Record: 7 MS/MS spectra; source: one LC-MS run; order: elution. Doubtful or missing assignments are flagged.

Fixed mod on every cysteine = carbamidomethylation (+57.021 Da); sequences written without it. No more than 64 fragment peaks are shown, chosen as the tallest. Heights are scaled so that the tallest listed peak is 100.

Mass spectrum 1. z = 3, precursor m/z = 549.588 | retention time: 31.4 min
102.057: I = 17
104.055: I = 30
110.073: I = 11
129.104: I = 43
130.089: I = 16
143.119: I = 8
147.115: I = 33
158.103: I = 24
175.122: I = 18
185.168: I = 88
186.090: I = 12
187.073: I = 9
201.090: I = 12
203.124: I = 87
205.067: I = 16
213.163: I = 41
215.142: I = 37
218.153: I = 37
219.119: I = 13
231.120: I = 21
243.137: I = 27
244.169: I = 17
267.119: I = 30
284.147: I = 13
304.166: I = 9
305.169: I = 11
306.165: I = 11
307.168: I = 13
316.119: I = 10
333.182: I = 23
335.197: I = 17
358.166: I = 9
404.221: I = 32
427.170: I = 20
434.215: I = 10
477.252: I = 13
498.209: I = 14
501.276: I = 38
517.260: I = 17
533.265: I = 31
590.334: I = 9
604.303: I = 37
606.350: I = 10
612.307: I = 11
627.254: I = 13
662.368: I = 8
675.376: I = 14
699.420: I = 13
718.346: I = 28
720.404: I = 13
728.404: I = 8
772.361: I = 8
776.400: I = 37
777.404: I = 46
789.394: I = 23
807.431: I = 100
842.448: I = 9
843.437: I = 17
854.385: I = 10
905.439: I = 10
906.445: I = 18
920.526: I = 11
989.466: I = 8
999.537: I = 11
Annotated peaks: no assignments
Call: no confident match
Precursor neutral mass: 1645.742 Da

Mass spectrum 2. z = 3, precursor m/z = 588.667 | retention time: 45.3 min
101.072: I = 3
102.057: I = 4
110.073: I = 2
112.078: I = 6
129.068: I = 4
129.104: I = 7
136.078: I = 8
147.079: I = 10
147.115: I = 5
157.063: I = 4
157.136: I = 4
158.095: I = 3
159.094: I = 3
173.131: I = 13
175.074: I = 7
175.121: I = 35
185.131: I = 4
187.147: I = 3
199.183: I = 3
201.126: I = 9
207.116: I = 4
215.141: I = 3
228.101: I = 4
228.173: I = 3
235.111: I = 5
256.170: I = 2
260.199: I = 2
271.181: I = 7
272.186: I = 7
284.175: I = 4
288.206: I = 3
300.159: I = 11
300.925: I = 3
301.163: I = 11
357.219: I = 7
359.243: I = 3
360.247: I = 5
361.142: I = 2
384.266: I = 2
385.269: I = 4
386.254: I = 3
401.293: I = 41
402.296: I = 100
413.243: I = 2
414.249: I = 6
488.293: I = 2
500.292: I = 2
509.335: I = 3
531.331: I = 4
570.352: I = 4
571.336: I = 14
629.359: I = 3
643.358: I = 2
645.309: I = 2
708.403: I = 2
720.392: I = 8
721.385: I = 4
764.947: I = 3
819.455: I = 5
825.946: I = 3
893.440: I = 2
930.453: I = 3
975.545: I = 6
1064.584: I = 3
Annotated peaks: 173.131 is a2, 201.126 is b2, 136.078 is Imm-Y, 129.104 is y1-H2O, 147.115 is y1, 102.057 is Imm-E, 825.946 is y14 2+, 187.147 is y3 2+, 101.072 is Imm-Q, 1064.584 is y9, 260.199 is y2
Call: LSEEKLNQATNYLIK (70%)
Precursor neutral mass: 1762.979 Da

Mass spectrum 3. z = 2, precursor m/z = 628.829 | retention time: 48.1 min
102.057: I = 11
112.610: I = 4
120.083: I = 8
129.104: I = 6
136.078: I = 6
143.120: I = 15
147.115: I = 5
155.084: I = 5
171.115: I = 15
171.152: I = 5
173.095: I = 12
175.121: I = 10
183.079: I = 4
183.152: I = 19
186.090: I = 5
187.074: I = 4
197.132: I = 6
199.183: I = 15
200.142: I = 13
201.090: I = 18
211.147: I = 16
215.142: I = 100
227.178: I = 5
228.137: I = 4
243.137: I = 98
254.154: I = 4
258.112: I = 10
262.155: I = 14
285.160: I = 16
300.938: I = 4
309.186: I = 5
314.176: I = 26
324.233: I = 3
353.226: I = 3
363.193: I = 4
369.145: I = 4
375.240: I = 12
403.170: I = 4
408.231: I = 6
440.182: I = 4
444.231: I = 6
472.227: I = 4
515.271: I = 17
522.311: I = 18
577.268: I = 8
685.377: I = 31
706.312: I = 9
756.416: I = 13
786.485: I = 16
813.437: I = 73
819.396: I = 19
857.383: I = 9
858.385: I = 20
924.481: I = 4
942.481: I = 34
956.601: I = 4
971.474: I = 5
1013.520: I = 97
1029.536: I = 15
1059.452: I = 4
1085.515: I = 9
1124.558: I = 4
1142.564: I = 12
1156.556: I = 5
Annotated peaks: no assignments
Call: none found
Precursor neutral mass: 1255.643 Da

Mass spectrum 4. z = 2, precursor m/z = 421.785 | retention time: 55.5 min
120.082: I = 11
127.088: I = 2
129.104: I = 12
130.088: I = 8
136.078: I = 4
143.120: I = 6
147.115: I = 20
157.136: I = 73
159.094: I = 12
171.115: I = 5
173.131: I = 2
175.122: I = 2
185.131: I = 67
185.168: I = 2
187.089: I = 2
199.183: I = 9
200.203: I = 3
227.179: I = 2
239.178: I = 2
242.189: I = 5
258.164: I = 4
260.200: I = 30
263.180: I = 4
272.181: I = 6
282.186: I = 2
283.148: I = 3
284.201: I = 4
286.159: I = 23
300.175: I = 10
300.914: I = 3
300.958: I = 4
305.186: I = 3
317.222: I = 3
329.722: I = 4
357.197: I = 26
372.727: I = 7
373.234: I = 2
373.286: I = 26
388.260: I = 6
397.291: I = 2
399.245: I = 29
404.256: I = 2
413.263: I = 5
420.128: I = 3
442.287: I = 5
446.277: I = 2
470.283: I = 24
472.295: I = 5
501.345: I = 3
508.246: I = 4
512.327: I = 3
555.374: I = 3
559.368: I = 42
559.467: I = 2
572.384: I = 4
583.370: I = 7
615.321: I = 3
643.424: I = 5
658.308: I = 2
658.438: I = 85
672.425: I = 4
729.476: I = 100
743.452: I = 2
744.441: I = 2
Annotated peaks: 729.476 is y6, 260.200 is y2, 357.197 is internal KMP, 373.286 is y3, 470.283 is b4, 147.115 is y1, 129.104 is y1-H2O, 130.088 is y1-NH3, 583.370 is b5, 442.287 is a4, 242.189 is b2, 555.374 is a5, 373.234 is b3
Call: IKMPILK (85%)
Chemical formula: C40H75N9O8S | Backbone bonds with an ion: 6 of 6 | Precursor neutral mass: 841.555 Da

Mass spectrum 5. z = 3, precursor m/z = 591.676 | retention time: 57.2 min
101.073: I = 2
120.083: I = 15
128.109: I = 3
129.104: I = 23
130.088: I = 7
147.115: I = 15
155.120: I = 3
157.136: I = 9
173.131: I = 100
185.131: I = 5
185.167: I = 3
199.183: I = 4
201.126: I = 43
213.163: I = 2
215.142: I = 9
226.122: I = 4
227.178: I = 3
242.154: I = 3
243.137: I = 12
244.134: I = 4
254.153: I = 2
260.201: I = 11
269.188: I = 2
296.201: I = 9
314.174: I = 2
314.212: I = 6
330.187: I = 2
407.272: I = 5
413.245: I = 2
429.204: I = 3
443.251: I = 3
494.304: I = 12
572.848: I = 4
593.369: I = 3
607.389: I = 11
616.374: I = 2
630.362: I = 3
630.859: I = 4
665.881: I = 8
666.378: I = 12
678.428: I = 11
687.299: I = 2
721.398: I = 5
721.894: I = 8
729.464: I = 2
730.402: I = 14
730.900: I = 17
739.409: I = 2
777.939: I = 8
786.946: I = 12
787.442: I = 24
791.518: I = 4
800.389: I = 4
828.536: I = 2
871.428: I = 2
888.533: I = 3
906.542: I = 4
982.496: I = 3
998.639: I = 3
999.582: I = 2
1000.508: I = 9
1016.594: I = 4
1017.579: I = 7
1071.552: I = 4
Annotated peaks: 129.104 is y1-H2O, 147.115 is y1, 120.083 is b2-H2O 2+, 260.201 is y2, 721.894 is b12 2+, 130.088 is y1-NH3, 314.212 is y3-NH3, 101.073 is Imm-Q, 330.187 is b6 2+
Call: KQMTGINNIWQKALK (60%)
Precursor neutral mass: 1772.006 Da

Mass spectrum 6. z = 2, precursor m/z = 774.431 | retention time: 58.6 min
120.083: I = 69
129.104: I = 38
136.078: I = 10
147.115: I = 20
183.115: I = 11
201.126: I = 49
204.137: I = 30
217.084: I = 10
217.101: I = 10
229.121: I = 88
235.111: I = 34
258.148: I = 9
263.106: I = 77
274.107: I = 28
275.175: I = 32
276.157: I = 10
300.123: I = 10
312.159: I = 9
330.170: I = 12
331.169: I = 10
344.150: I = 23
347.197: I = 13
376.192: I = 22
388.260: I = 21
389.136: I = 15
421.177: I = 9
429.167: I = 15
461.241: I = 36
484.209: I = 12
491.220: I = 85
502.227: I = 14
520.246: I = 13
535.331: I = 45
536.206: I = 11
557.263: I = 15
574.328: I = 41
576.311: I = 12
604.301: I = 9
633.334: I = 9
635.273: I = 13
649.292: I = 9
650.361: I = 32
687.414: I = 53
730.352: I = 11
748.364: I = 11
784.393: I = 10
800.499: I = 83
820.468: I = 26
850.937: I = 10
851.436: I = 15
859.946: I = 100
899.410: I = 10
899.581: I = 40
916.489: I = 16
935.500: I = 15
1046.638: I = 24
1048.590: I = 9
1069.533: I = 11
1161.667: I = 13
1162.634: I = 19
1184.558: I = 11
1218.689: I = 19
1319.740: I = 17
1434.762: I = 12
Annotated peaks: no assignments
Call: none found
Precursor neutral mass: 1546.847 Da

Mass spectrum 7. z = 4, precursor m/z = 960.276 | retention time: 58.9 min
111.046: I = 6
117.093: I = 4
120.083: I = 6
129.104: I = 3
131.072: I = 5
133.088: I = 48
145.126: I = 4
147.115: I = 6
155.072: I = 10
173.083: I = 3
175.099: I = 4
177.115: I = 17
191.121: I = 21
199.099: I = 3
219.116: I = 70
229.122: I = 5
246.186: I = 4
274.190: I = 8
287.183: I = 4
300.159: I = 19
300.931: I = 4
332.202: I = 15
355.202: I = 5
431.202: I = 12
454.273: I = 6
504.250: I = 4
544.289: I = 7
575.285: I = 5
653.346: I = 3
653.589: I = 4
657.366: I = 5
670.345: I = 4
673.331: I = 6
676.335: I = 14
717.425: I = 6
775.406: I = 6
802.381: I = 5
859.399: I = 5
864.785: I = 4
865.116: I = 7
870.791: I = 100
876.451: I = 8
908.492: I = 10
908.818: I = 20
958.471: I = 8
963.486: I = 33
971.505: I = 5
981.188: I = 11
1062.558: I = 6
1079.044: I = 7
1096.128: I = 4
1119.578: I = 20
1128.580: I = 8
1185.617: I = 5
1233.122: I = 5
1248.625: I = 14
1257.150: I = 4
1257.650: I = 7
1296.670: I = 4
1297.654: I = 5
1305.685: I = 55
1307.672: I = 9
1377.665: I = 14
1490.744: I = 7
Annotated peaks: no assignments
Call: none found
Precursor neutral mass: 3837.075 Da

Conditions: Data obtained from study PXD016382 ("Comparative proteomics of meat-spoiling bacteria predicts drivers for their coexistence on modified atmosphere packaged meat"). Experimental condition: material: bacterial cells; medium: meat simulation medium; time: exponential growth phase. Enzyme: trypsin. Spectra were recorded on Q Exactive HF-X using HCD fragmentation.